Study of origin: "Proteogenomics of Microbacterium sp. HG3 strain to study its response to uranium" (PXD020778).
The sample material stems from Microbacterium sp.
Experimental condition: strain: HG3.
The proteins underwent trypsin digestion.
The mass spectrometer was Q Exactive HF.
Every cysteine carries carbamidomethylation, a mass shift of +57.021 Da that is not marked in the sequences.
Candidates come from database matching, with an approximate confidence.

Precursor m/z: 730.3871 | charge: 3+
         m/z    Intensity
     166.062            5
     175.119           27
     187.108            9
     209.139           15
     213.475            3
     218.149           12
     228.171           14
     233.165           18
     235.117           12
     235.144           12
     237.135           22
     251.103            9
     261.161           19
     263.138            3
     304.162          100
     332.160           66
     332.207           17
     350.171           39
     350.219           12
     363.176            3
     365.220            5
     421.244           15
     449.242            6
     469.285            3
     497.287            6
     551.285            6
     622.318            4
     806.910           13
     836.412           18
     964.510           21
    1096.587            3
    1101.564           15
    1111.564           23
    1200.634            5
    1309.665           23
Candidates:
1) VSYVKPHGALYNTIARDER (confidence 90%)
PTMs: none
Calculated mass: 2188.1389 Da
Matched intensity: 56%
Bond coverage: 6 of 18
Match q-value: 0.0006
Stretches of unproven order: V1-S2, P6-D17
Marked peaks:
175.12  y1
187.11  b2
228.17  internal-VK
235.12  internal-PH
235.14  internal-YV-CO
251.10  internal-SY
263.14  internal-YV
304.16  y2
332.16  b3-H2O
350.17  b3
363.18  internal-PHGA
421.24  a4
449.24  b4
806.91  y14²⁺
Probable co-eluting peptide: FIVHKDVAGEFAK (2+), giving y2 218.15, b2 261.16, y3 365.22, b4 497.29, y5 551.29, y6 622.32, y8 836.41, y9 964.51, y10 1101.56, y11 1200.63